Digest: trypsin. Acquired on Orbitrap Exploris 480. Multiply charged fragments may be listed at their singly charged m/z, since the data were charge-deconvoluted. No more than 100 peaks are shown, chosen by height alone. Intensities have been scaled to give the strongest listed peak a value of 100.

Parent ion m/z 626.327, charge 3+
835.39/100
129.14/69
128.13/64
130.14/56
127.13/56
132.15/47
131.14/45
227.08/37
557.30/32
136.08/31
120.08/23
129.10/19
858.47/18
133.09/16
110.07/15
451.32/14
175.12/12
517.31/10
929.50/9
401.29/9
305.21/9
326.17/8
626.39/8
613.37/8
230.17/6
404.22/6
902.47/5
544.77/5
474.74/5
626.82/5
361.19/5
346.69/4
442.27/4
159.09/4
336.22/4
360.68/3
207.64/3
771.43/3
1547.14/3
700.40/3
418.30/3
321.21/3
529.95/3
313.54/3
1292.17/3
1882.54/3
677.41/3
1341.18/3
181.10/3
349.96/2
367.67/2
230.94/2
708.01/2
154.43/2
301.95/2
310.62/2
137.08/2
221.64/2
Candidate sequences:
  [TMTpro]-HDYDLASASPDLLR, probability 99%
Modifications: a TMTpro tag on the N-terminus; Cleavages seen: 11 of 13; Order not shown by the fragments: P10-D11
Peak assignments:
  175.12 y1
  401.29 y3
  613.37 y5
  700.40 y6
  771.43 y7
  858.47 y8
  929.50 y9
  442.27 b1
  221.64 b1(2+)
  557.30 b2
  360.68 b3(2+)
  835.39 b4
  474.74 b5(2+)
  544.77 b7-18(2+)
  326.17 int(PDL)
  110.07 Imm-H
  136.08 Imm-Y
  305.21 whole tag
  127.13 reporter
  128.13 reporter
  129.14 reporter
  130.14 reporter
  131.14 reporter
  132.15 reporter
  137.08 Imm-Y+i